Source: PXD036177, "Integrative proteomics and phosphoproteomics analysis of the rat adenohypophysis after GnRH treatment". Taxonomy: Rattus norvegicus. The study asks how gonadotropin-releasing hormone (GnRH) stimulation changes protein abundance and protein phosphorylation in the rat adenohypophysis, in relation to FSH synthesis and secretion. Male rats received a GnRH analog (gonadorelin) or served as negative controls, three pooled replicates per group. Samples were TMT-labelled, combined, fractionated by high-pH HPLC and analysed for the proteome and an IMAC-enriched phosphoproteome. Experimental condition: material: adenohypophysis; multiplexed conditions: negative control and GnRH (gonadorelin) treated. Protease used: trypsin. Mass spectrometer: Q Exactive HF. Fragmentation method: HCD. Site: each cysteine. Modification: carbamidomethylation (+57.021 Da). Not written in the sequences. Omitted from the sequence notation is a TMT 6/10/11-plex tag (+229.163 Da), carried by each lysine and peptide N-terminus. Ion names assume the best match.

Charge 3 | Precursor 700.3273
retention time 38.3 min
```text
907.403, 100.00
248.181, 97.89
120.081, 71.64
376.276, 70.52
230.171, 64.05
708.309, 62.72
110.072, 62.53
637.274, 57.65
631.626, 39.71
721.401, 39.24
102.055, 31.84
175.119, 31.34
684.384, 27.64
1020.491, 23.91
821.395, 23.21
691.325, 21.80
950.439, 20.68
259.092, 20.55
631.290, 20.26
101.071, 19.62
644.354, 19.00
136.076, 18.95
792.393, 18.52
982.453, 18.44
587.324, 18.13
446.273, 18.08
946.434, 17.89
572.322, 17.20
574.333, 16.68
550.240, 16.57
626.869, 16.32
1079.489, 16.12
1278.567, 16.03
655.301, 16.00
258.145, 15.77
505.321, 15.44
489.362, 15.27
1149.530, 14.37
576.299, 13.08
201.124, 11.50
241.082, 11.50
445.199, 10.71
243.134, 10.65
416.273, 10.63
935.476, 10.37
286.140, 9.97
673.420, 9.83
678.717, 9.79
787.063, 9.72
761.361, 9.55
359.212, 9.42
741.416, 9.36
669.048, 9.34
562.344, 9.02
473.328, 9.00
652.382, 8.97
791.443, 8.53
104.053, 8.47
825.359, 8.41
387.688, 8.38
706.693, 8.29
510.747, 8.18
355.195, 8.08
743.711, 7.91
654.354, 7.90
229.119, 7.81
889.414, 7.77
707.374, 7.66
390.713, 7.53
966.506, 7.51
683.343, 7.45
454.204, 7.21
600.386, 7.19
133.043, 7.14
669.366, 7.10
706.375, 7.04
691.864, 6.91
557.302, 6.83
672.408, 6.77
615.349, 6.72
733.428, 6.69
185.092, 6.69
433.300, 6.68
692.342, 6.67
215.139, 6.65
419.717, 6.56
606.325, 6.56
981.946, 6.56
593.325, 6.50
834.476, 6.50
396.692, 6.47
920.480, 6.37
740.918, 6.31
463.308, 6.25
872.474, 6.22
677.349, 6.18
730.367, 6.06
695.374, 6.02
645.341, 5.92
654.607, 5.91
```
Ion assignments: imm E 102.06, imm C(cam) 133.04, y1 175.12, intact tag 230.17, b2 416.27, y4 550.24, b3 576.30, y5 637.27, b4 691.33, y6 708.31, y7 821.40, b6 907.40, y8 950.44, b7 1020.49, y9 1079.49, b8 1149.53, b9 1278.57
Candidate: SVCDTDIEELASNCTR
Posterior probability: 99%
Close rivals: none in contention
Formula: C80[13C]4H140N23[15N]O34S2
Monoisotopic mass: 2097.9510 Da
Matched intensity: 31%
Protein match: F-box/LRR-repeat protein 4 (Fbxl4, F7FMX3)
Organism: Rattus norvegicus
Observed mass: 2097.960 Da